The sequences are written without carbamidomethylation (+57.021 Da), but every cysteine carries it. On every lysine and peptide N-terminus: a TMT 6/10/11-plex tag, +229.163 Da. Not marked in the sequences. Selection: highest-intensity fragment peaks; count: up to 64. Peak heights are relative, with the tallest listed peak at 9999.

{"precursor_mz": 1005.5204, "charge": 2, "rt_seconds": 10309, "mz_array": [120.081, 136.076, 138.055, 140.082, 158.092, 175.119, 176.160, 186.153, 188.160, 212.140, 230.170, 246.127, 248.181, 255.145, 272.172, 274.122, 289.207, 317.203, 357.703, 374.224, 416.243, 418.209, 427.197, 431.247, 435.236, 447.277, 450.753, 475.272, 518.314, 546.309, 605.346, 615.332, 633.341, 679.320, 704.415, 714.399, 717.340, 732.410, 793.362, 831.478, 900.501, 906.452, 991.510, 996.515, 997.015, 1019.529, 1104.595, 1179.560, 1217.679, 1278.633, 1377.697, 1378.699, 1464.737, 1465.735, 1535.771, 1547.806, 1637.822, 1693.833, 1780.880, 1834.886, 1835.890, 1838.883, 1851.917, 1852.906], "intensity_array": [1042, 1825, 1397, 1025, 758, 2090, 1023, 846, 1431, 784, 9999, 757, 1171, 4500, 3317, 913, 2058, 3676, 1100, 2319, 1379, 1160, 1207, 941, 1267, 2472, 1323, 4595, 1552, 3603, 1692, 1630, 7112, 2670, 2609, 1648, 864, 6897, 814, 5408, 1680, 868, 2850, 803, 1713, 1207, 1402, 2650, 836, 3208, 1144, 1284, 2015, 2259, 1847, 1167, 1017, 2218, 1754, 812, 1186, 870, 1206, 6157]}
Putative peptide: SGTASVVCLLNN[Ammonia-loss]FYPR (60%); SGTASVVCLLN[Ammonia-loss]NFYPR (15%)
What each peak is (best match):
- 175.119: y1
- 272.172: y2
- 435.236: y3
- 679.320: y5
- 793.362: y6
- 906.452: y7
- 1019.529: y8
- 1179.560: y9
- 1278.633: y10
- 1377.697: y11
- 1464.737: y12
- 1535.771: y13
- 1693.833: y15
- 317.203: b1
- 374.224: b2
- 475.272: b3
- 546.309: b4
- 633.341: b5
- 732.410: b6
- 831.478: b7
- 991.510: b8
- 1104.595: b9
- 1217.679: b10
- 158.092: y1-NH3
- 255.145: y2-NH3
- 418.209: y3-NH3
- 615.332: b5-H2O
- 714.399: b6-H2O
- 289.207: a1
- 447.277: a3
- 518.314: a4
- 605.346: a5
- 704.415: a6
- 996.515: precursor-H2O²⁺
- 997.015: precursor-NH3²⁺
- 246.127: CL-CO internal
- 274.122: CL internal
- 120.081: imm(F)
- 136.076: imm(Y)
- 230.170: tag ion
- 1378.699: y11 M+1
- 1465.735: y12 M+1

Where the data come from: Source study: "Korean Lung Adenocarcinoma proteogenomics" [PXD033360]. The sample was sourced from Homo sapiens. Sample details: material: lung tissue; clinical group: never-smoker lung adenocarcinoma without EGFR or ALK alteration; extract: tryptic peptides, high-pH reversed-phase fraction, global proteome; fraction: 24. Enzyme used for proteolysis: trypsin. The peptide ions were fragmented by HCD; the mass spectrometer was Q Exactive.